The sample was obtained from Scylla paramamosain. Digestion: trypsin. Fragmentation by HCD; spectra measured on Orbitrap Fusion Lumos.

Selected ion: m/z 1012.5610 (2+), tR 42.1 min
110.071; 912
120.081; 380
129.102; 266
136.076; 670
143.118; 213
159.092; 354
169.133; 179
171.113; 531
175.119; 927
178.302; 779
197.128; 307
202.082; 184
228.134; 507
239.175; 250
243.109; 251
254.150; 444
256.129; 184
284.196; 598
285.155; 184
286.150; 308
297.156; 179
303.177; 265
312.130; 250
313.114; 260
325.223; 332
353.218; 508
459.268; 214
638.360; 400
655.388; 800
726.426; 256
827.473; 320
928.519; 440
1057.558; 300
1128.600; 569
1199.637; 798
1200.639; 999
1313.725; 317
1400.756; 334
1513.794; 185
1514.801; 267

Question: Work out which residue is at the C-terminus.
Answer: Arginine, written R.

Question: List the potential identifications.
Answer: IGLVQNSIAAETTAPVGVQR, probability 99%

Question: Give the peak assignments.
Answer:
y12 isotope 1200.639
y1 175.119
y6 655.388
y12 1199.637
b3 284.196
y11 1128.600
b2 171.113
int. PVGV 353.218
int. VQ 228.134
int. PVG 254.150
y9 928.519
y6-NH3 638.360
y8 827.473
y2-NH3 286.150
int. PV 197.128
y10 1057.558
y15 isotope 1514.801
y2 303.177
y7 726.426
int. QN 243.109
y4 459.268
a2 143.118
y15 1513.794
int. NS 202.082
int. GVQ 285.155
int. PV-CO 169.133

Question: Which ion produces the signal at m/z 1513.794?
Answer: Identity of m/z 1513.794: y15 - the last 15 residues (NSIAAETTAPVGVQR), charge 1+.